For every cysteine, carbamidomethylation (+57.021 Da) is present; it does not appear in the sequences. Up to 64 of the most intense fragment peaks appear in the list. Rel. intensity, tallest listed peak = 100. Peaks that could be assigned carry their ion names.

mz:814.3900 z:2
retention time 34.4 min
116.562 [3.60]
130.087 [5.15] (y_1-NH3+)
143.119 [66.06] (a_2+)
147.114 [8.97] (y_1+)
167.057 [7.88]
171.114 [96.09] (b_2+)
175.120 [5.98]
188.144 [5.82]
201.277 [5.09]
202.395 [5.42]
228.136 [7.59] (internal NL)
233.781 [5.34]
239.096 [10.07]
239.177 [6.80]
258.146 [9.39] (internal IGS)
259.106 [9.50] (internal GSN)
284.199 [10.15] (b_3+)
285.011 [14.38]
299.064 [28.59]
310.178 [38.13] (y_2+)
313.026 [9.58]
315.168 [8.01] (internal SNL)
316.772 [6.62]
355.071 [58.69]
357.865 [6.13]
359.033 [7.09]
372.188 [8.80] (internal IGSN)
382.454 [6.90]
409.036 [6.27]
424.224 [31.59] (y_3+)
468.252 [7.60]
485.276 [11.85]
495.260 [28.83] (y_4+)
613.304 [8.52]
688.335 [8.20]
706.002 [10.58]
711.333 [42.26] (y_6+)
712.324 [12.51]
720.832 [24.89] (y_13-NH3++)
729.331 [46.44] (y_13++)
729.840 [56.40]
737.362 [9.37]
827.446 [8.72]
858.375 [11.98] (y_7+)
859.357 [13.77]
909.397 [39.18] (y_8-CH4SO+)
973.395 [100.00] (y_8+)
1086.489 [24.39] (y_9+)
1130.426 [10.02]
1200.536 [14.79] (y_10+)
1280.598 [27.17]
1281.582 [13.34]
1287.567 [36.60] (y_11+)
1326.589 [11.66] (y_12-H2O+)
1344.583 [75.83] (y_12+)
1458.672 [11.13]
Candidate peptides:
1. AVIGSNLDM[+15.9949]SEANYK | confident
Modified residues: oxidation on M9; Chemical formula: C68H110N18O26S; Matched intensity: 65%; Protein's organism: Homo sapiens; Residues whose order the peaks leave open: A1-V2, S10-E11

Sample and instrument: The biological source of the sample is Homo sapiens. Ion dissociation was performed by HCD.